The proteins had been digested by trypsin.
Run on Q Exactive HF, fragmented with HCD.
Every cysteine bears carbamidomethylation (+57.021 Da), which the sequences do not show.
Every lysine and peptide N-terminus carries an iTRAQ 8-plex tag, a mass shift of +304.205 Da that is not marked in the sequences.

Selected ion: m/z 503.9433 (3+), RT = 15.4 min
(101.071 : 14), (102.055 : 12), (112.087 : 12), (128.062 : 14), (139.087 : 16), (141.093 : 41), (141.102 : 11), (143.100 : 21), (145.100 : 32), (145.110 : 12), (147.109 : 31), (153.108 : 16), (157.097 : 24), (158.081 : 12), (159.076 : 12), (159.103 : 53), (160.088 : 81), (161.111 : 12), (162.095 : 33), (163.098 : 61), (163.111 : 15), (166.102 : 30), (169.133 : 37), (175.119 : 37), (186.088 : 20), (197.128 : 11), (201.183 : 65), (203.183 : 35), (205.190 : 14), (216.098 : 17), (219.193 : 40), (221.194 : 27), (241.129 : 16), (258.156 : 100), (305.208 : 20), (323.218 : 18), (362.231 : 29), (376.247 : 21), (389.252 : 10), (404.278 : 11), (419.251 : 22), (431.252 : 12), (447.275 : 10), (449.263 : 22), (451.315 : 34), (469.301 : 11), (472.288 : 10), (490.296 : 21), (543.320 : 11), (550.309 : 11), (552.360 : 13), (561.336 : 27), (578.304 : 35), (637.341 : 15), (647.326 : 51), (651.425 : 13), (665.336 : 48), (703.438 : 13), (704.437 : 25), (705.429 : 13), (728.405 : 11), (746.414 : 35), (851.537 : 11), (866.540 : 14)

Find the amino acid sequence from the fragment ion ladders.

The precursor at m/z 503.9433, charge 3+, has a neutral mass of 1508.808 Da.

y ladder, read from the C-terminal end, beginning with water plus a proton (19.018):
y1 175.119: +156.101 = R
y3 389.252: +214.133 = a gap consistent with L/I + T
y4 490.296: +101.044 = T
y5 561.336: +71.040 = A
y7 746.414: +185.078 = a gap consistent with A + N, or G + Q
Last y ion to MH+: 763.40 = residues left unassigned

Start at 1.007 (a proton) and follow the b series from the N-terminus:
b1 362.231: +361.224 = G with the terminal +304.21
b2 449.263: +87.032 = S
b3 578.304: +129.041 = E
b4 665.336: +87.032 = S

b 665.336 plus y 746.414 differs from the neutral mass plus two protons by 99.07 = V

Together the steps give GSESV[gap 185.078]AT[gap 214.133]R, with each open stretch written as its mass.

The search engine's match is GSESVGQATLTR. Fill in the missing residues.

185.078 = GQ (calculated 185.080)
214.133 = LT (calculated 214.132)
Total: 1508.810 Da calculated, 1508.808 Da from the precursor.

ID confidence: confident
Assigned peaks: {"y1": 175.119, "y3": 389.252, "y4": 490.296, "y5": 561.336, "y7": 746.414, "b1": 362.231, "b2": 449.263, "b3": 578.304, "b4": 665.336, "y2-H2O": 258.156, "y4-H2O": 472.288, "y5-H2O": 543.320, "y7-H2O": 728.405, "b2-H2O": 431.252, "b4-H2O": 647.326, "a3": 550.309, "a4": 637.341, "imm(Q)": 101.071, "imm(E)": 102.055, "imm(R-NH3)": 112.087}